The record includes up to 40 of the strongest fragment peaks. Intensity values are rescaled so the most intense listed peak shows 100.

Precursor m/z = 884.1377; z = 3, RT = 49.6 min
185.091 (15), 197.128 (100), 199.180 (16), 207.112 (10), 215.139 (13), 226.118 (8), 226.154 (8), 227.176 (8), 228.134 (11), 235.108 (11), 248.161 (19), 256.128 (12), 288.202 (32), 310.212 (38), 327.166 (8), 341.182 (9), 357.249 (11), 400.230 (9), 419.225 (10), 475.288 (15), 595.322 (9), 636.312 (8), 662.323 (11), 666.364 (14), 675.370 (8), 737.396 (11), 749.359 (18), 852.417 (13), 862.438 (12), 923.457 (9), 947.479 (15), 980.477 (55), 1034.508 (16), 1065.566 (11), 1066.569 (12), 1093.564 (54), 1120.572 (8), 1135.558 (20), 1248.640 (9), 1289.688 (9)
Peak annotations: 197.128 [int PV]; 199.180 [int II-28]; 215.139 [int IT]; 227.176 [int II]; 228.134 [int NL]; 248.161 [y2]; 310.212 [int IPV]; 341.182 [b4-18]; 475.288 [y4]; 595.322 [b6]; 666.364 [b7]; 675.370 [y6]; 737.396 [b8]; 852.417 [b9]; 923.457 [b10]; 947.479 [y9]; 980.477 [b11]; 1034.508 [y10]; 1065.566 [a12]; 1066.569 [a12 13C]; 1093.564 [b12]; 1135.558 [y11]; 1248.640 [y12]; 1289.688 [b14]
Rank 1: VTASVHAADAGIPVIITSGNTAENLTK (very high)
Modifications: none; Precursor error: -2.3 ppm; Matched intensity: 72%; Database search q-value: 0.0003

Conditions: Digest: trypsin. Ion dissociation was performed by HCD.